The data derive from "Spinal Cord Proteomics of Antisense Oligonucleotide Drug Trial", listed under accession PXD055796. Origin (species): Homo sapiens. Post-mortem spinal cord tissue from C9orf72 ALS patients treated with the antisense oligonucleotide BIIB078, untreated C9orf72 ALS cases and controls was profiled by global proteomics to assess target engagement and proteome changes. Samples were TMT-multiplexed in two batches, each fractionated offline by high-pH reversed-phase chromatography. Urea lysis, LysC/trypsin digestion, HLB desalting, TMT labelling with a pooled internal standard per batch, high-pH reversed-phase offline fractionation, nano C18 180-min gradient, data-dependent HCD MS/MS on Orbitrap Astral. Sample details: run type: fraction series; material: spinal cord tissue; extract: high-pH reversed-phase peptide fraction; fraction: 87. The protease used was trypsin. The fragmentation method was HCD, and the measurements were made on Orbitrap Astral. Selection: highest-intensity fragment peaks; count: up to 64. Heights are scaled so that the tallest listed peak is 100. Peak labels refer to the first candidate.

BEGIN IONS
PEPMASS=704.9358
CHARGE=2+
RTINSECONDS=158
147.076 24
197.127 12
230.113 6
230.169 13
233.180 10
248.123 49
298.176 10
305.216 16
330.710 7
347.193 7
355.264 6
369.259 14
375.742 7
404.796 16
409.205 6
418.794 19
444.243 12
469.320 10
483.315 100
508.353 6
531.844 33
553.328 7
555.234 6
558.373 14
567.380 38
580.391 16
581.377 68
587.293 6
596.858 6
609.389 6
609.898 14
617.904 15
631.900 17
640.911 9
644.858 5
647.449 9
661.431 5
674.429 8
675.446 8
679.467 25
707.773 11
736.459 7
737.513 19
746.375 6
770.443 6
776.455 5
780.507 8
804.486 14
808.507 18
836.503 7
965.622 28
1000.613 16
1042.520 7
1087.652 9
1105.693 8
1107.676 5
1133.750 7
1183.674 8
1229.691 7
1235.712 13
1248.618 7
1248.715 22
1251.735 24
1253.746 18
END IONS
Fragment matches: 147.076 (y(1)), 248.123 (y(2)), 347.193 (y(3)), 444.243 (y(4)), 737.513 (b(1)), 965.622 (b(3)), 531.844 (b(4)++), 581.377 (b(5)++), 631.900 (b(6)++), 230.113 (y(2)-H2O), 298.176 (internal-PVT), 305.216 (cleaved tag)
Peptide call: [+304.2071]-K[+304.2071]VEPVTQ
How sure: 95%
Other possibilities: none in contention
PTMs: a TMTpro tag on the N-terminus and a TMTpro tag on K1
Intensity explained: 31%
Bonds covered: 5 of 6
Taxon: Homo sapiens
Neutral mass: 1407.857 Da
Order taken from the database: V2-E3